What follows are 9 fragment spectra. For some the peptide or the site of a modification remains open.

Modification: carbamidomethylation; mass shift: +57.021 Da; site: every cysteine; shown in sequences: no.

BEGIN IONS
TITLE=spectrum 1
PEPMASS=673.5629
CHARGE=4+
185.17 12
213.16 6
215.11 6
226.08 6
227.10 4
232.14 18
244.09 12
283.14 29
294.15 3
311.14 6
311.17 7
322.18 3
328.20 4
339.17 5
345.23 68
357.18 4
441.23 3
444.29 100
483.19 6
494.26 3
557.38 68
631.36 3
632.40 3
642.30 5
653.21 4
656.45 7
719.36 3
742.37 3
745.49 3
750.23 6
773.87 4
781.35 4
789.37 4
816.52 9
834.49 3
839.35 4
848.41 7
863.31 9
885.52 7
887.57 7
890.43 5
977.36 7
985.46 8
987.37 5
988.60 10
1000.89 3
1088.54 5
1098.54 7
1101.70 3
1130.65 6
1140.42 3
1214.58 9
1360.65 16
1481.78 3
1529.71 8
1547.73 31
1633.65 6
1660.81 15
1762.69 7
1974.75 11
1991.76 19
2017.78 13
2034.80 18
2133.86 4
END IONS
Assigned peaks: 444.29 [y4], 345.23 [y3], 557.38 [y5], 283.14 [a2], 232.14 [y2], 2017.78 [b18-18], 185.17 [internal-VL-28], 244.09 [internal-EGG], 863.31 [b7], 977.36 [b8], 656.45 [y6], 885.52 [y9], 226.08 [internal-EGG-18], 483.19 [b4], 213.16 [internal-VL], 750.23 [b6], 311.14 [b2], 215.11 [y2-17], 357.18 [internal-LEGG], 328.20 [y3-17], 1140.42 [b9]
Sequence: YFGDENINYDHATLEGGDVLVIGR with an aluminium ion in place of three protons (+23.958 Da); the site is not settled
Conf.: very likely
Lower-ranked matches: none found

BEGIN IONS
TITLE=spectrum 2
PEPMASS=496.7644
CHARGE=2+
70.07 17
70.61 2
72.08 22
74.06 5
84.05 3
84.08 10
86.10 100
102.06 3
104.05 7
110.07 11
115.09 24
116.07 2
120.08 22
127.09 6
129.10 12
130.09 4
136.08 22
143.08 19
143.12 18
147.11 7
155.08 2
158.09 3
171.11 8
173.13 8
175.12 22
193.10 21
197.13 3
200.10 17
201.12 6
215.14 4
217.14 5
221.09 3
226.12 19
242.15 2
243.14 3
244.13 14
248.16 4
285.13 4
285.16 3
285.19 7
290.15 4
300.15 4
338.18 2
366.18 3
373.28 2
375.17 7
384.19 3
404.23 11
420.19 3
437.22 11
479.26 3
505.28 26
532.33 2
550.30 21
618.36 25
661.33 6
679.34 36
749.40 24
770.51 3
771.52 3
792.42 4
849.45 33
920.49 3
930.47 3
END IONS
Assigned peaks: 86.10 [Imm-L/I], 505.28 [y5], 618.36 [y6], 749.40 [y7], 175.12 [y1], 226.12 [b2-18], 244.13 [b2], 404.23 [y4], 375.17 [b3], 104.05 [Imm-M], 74.06 [Imm-T], 158.09 [y1-17]
Sequence: [+43.0058]-SIMLTGTAR
Conf.: very likely
Lower-ranked matches: none found

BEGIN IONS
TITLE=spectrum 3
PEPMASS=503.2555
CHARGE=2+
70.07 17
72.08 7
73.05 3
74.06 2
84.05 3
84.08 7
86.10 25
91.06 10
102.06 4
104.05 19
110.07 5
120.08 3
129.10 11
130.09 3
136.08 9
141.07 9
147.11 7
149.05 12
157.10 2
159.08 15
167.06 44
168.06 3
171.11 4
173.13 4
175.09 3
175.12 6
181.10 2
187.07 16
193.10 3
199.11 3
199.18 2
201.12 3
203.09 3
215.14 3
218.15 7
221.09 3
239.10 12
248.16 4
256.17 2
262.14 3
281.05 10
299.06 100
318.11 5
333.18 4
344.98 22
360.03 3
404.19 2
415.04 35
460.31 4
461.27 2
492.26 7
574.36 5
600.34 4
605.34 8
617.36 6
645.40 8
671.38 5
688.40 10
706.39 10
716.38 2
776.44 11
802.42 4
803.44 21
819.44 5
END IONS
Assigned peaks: 86.10 [Imm-L/I], 104.05 [Imm-M], 187.07 [b2], 159.08 [a2], 129.10 [y1-18], 688.40 [y6], 84.08 [Imm-K-17], 218.15 [y2], 147.11 [y1], 617.36 [y5], 819.44 [y7], 318.11 [b3], 671.38 [y6-17], 333.18 [y3], 102.06 [Imm-E], 600.34 [y5-17], 802.42 [y7-17], 84.05 [Imm-E-18], 130.09 [y1-17], 201.12 [y2-17]
Sequence: GEMALK[+43.0058]DAK
Conf.: very likely
Lower-ranked matches: none found

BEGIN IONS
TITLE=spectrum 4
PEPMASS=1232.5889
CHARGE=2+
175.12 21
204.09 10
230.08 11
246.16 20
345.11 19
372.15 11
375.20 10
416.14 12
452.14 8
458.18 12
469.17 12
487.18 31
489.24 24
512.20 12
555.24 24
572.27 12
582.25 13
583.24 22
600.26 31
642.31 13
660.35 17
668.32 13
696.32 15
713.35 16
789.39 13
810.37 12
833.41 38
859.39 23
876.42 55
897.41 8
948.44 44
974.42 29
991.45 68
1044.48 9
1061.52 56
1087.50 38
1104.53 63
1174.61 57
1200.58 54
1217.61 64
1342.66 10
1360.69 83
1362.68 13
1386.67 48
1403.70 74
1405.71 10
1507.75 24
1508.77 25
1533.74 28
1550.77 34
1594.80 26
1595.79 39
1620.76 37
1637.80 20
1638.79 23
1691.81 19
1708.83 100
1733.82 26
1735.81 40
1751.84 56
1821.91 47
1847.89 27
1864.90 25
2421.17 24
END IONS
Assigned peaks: 1403.70 [y11], 991.45 [y8], 1217.61 [y10], 1104.53 [y9], 1751.84 [y14], 876.42 [y7], 1200.58 [y10-17], 1386.67 [y11-17], 1087.50 [y9-17], 1620.76 [y13-17], 1550.77 [y12], 600.26 [b6], 487.18 [b5], 974.42 [y8-17], 1533.74 [y12-17], 1847.89 [y15-17], 1733.82 [y14-18], 489.24 [y4], 859.39 [y7-17], 583.24 [b6-17], 175.12 [y1], 1637.80 [y13], 246.16 [y2], 345.11 [internal-NDD], 660.35 [y5], 713.35 [b7], 696.32 [b7-17], 789.39 [y6], 582.25 [b6-18], 469.17 [b5-18], 416.14 [internal-ANDD], 572.27 [a6], 810.37 [b8-17], 230.08 [internal-ND], 372.15 [b4], 375.20 [y3], 897.41 [b9-17]
Sequence: AANDDLLNSFWLLDSEK[+43.0058]NEAR
Conf.: very likely
Lower-ranked matches: none found

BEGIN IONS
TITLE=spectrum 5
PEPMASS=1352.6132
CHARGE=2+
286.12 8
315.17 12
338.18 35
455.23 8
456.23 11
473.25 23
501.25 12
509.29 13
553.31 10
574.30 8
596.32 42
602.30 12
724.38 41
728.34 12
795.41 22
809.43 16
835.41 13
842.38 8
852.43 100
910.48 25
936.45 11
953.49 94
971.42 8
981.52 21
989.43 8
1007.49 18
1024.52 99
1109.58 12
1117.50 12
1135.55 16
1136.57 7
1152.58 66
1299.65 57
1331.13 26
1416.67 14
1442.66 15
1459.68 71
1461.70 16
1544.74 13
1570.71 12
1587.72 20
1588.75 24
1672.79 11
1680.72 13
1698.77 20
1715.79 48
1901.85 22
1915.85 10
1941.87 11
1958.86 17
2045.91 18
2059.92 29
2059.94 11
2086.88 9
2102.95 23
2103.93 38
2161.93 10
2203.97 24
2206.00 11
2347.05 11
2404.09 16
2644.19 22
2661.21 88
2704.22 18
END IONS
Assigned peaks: 852.43 [y7], 1024.52 [y9], 953.49 [y8], 1459.68 [y12], 1152.58 [y10], 1299.65 [y11], 1715.79 [y14], 596.32 [y4], 724.38 [y5], 338.18 [y2], 2203.97 [y20], 2102.95 [y19], 473.25 [a5], 1901.85 [y16], 795.41 [y6], 1587.72 [y13], 1698.77 [y14-17], 2045.91 [y18], 1007.49 [y9-17], 2704.22 [precursor], 1958.86 [y17], 1135.55 [y10-17], 1442.66 [y12-17], 835.41 [y7-17], 1680.72 [b16], 509.29 [y3], 728.34 [b8-18], 501.25 [b5], 1570.71 [y13-17], 315.17 [b4], 1117.50 [b12], 602.30 [b6], 1941.87 [y17-17], 936.45 [y8-17], 989.43 [b11], 971.42 [b11-18], 842.38 [b10-18], 574.30 [a6]
Sequence: SGIGWTGSGGEQQCFQATGAQSK[+43.0058]YR
Conf.: very likely
Lower-ranked matches: none found

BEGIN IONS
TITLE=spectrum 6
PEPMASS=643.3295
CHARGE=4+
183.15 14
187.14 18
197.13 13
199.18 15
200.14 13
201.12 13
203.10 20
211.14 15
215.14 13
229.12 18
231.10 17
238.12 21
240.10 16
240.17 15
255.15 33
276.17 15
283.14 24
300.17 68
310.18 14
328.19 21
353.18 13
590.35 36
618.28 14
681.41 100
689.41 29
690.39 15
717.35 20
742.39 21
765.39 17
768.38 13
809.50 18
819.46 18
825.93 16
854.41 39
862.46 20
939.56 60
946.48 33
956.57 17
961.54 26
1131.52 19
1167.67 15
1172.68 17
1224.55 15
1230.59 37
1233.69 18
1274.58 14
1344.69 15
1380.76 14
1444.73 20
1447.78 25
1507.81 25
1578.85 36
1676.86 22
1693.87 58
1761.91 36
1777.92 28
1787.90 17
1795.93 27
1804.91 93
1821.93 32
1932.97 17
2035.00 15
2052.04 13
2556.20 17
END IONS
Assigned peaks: no ion series assigned
Sequence: unassigned

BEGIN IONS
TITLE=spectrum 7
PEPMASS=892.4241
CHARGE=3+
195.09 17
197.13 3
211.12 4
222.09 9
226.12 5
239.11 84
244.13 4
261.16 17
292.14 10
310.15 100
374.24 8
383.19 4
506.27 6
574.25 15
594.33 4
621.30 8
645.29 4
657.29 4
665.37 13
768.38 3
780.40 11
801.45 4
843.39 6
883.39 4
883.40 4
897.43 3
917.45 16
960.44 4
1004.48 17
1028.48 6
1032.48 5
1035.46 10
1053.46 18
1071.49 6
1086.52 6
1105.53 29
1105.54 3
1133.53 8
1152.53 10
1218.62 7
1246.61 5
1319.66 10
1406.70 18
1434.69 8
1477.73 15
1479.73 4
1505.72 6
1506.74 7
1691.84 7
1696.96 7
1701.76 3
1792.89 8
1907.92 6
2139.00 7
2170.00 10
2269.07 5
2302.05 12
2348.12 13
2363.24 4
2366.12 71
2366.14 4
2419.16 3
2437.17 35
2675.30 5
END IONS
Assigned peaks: 310.15 [b3], 239.11 [b2], 2366.12 [y22], 2437.17 [y23], 1105.53 [y10], 1053.46 [b10-18], 1004.48 [y9], 261.16 [y2], 917.45 [y8], 574.25 [internal-PVDFD], 665.37 [y6], 2348.12 [y22-18], 2302.05 [b22], 780.40 [y7], 2170.00 [y20], 1319.66 [y12], 1152.53 [b11-18], 292.14 [b3-18], 374.24 [y3], 1434.69 [y13], 1792.89 [y17], 621.30 [b6], 1506.74 [y14 isotope], 1218.62 [y11], 2139.00 [b21], 1691.84 [y16], 1071.49 [b10], 1505.72 [y14], 1907.92 [y18], 506.27 [b5], 2269.07 [y21], 1032.48 [b20-18^2+], 383.19 [internal-APVD], 594.33 [y5], 211.12 [a2], 883.39 [b8], 244.13 [y2-17], 768.38 [b7], 2419.16 [y23-18], 197.13 [internal-PV]
Sequence: THAPVDFDTSVAS[+27.9949]TITSHDAGYINK
Conf.: likely
Lower-ranked matches: THAPVDFDTSVAST[+27.9949]ITSHDAGYINK - long shot

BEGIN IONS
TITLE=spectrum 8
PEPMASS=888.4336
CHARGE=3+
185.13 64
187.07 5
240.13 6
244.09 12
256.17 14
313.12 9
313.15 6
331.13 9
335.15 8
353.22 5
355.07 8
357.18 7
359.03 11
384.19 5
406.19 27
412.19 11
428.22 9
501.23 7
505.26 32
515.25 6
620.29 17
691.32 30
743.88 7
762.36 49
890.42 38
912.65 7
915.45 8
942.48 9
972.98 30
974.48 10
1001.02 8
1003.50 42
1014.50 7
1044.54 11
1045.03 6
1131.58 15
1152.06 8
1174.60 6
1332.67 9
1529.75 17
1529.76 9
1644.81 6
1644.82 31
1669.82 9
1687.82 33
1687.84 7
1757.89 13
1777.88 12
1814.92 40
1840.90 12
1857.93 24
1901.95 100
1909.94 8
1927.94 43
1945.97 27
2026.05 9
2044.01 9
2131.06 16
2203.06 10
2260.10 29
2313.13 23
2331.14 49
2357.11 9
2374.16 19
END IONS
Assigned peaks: 1901.95 [b20], 185.13 [b2], 762.36 [y7], 1003.50 [y9], 890.42 [y8], 505.26 [y4], 972.98 [y19-18^2+], 691.32 [y6], 406.19 [y3], 620.29 [y5], 256.17 [b3], 244.09 [internal-AGD], 942.48 [b20-18^2+], 331.13 [internal-AGDS], 1332.67 [y11], 2044.01 [b22], 428.22 [b5], 335.15 [y2], 357.18 [internal-IAGD], 515.25 [b6], 187.07 [internal-AD]
Sequence: AIAGDSVSGLGTGGMGTK[+100.0160]LQAADVACR
Conf.: very likely
Lower-ranked matches: none found

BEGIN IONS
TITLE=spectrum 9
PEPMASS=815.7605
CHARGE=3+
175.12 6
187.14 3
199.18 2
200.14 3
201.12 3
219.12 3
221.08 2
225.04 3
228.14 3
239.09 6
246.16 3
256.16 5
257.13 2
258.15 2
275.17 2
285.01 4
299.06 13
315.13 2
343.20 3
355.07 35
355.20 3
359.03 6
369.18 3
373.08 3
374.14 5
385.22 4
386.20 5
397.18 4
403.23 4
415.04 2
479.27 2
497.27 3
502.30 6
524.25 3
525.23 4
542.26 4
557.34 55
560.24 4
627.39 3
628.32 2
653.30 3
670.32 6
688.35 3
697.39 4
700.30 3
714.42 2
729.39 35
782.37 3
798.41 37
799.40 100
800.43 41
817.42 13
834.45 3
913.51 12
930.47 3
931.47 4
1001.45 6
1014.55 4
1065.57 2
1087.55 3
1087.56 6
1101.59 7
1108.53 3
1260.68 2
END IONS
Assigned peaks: 557.34 [y5], 800.43 [y8], 729.39 [y7], 913.51 [y9], 1101.59 [y11], 175.12 [y1], 374.14 [internal-PEM[+15.9949]], 256.16 [b3], 560.24 [internal-PEM[+15.9949]VS], 697.39 [b7-17], 627.39 [b6], 497.27 [b5-17], 1087.55 [b10], 343.20 [b4], 246.16 [y2], 258.15 [internal-VSA], 628.32 [b12-18^2+], 714.42 [b7]
Sequence: AALSK[+43.0058]LSPEM[+15.9949]VSASTLAGDPITAR
Conf.: very likely
Lower-ranked matches: none found

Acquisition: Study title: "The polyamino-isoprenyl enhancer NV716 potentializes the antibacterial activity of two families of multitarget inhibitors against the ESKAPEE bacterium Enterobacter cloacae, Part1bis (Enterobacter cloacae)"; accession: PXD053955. The biological source of the sample is Enterobacter cloacae. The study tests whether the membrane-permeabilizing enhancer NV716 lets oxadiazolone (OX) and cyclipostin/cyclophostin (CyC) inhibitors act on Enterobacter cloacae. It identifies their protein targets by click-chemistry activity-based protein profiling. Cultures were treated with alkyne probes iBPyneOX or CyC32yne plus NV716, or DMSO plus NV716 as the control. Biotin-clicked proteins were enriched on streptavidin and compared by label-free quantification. Protease used: trypsin. For these measurements the instrument was Q Exactive Plus. Processing: isotope clusters collapsed and converted to charge 1; other peaks left as measured.